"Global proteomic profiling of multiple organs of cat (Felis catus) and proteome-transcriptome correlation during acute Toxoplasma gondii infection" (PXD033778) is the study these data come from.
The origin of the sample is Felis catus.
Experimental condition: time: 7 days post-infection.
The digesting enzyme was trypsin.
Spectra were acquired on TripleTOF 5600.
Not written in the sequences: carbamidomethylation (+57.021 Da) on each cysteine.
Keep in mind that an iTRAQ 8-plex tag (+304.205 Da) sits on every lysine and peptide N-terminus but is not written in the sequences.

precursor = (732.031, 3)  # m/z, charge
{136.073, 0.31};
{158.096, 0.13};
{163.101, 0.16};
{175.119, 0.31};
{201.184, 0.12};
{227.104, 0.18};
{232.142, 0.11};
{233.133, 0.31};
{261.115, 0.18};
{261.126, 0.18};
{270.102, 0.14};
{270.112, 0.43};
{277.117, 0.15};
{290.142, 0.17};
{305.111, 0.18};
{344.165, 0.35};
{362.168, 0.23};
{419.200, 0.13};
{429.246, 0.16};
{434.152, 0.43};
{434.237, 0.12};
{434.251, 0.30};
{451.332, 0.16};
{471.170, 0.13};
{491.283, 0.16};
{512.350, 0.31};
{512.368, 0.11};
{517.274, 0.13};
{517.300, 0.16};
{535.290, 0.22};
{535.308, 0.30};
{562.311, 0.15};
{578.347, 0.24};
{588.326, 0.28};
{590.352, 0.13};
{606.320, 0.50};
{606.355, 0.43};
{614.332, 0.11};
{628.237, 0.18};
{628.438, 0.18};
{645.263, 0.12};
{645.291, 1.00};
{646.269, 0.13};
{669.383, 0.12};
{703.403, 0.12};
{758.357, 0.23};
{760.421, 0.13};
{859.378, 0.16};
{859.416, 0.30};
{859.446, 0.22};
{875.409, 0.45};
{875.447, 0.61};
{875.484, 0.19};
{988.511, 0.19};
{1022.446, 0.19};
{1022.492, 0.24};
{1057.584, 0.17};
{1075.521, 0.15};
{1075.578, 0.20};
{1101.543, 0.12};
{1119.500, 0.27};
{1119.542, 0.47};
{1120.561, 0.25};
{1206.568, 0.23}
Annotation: 136.073 = immonium Y | 158.096 = y1-NH3 | 175.119 = y1 | 227.104 = internal PE | 261.126 = internal PY | 270.112 = internal PGD | 290.142 = y2 | 434.251 = b1 | 517.300 = b2-H2O | 535.308 = b2 | 578.347 = a3 | 588.326 = b3-H2O | 606.355 = b3 | 645.291 = y5 | 703.403 = b4 | 758.357 = y6 | 760.421 = b5 | 859.416 = y7 | 875.447 = b6 | 988.511 = b7 | 1022.492 = y8 | 1075.578 = b8 | 1101.543 = y9-H2O | 1119.542 = y9 | 1206.568 = y10
ID: ETAPGDISPYTIPEEDR - almost certain
Modifications: only the fixed ones | Molecular formula: C88[13C]7H148N23[15N]O35 | Calculated mass: 2193.0744 Da | Intensity explained: 48% | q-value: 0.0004 | Protein: Importin N-terminal domain-containing protein (IPO7, A0ABI7Y290) | Location: 72-88 | Precursor neutral mass: 2193.071 Da | Stretches of unproven order: P13-E15